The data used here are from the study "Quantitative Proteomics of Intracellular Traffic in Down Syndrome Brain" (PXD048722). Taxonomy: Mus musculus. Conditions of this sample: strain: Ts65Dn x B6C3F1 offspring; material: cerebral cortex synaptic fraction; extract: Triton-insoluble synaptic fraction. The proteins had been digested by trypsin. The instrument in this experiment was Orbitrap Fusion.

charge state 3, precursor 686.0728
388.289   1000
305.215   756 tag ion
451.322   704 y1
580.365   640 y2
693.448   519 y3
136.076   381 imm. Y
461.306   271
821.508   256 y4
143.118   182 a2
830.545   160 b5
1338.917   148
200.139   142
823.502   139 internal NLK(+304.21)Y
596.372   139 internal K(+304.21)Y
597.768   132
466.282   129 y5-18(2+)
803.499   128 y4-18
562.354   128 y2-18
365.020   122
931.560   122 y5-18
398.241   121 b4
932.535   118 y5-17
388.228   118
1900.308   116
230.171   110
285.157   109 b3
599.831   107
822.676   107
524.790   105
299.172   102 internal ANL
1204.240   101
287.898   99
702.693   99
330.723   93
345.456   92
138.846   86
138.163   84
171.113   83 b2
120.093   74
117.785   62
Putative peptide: VANLK(+304.21)YNQQLEK(+304.21) (99%)
Modified residues: a TMTpro tag on K5 and a TMTpro tag on K12 | Chemical formula: C80[13C]14H156N20[15N]4O26 | Monoisotopic mass: 2055.1974 Da | Bonds covered: 8 of 11 | Taxon: Mus musculus | Residues the ladder does not order: V1-A2, Y6-Q8